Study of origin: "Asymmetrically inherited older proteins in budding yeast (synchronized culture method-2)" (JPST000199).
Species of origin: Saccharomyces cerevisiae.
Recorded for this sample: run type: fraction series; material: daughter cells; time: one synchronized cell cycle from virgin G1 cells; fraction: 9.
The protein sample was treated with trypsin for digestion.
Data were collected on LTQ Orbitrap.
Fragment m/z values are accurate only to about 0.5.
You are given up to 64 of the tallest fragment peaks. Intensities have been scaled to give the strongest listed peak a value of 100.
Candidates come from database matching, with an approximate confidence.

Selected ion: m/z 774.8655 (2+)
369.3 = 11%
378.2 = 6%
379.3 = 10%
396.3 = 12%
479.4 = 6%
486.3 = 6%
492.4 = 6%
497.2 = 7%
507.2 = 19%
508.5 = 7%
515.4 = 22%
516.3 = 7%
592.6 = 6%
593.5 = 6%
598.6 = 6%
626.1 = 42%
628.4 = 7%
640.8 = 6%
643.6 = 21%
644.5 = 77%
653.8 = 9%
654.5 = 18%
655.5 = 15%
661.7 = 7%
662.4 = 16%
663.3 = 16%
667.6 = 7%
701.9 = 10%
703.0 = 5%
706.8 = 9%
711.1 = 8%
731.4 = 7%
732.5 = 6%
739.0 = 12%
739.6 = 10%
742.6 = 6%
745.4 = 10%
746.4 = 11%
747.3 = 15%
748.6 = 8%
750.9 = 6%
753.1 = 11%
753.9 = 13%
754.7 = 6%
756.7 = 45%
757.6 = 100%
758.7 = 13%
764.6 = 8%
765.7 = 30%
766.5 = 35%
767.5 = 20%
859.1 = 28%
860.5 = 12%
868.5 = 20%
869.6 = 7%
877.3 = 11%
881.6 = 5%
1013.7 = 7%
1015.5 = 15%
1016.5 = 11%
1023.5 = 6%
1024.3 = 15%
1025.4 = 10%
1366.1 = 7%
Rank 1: EPC[Carbamidomethyl]FFTLFQTMK 99%
Theoretical neutral mass: 1547.7153 Da
Mass error: +0.8 ppm
Matched intensity: 15%
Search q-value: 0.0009
Source protein: rDNA transcriptional regulator POL5 (POL5, P39985)
Observed mass: 1547.716 Da
Annotated peaks:
369.3 = 11% = none
378.2 = 6% = none
379.3 = 10% = y3
396.3 = 12% = none
479.4 = 6% = none
486.3 = 6% = none
492.4 = 6% = none
497.2 = 7% = none
507.2 = 19% = y4
508.5 = 7% = y8(2+)
515.4 = 22% = none
516.3 = 7% = none
592.6 = 6% = none
593.5 = 6% = none
598.6 = 6% = none
626.1 = 42% = none
628.4 = 7% = none
640.8 = 6% = none
643.6 = 21% = none
644.5 = 77% = none
653.8 = 9% = none
654.5 = 18% = none
655.5 = 15% = none
661.7 = 7% = y10(2+)
662.4 = 16% = none
663.3 = 16% = none
667.6 = 7% = none
701.9 = 10% = none
703.0 = 5% = none
706.8 = 9% = none
711.1 = 8% = none
731.4 = 7% = none
732.5 = 6% = none
739.0 = 12% = none
739.6 = 10% = none
742.6 = 6% = none
745.4 = 10% = none
746.4 = 11% = none
747.3 = 15% = none
748.6 = 8% = none
750.9 = 6% = none
753.1 = 11% = none
753.9 = 13% = none
754.7 = 6% = none
756.7 = 45% = none
757.6 = 100% = none
758.7 = 13% = none
764.6 = 8% = none
765.7 = 30% = precursor-H2O(2+)
766.5 = 35% = none
767.5 = 20% = none
859.1 = 28% = none
860.5 = 12% = none
868.5 = 20% = y7
869.6 = 7% = y7+i
877.3 = 11% = b7-H2O
881.6 = 5% = none
1013.7 = 7% = none
1015.5 = 15% = y8
1016.5 = 11% = y8+i
1023.5 = 6% = none
1024.3 = 15% = none
1025.4 = 10% = none
1366.1 = 7% = none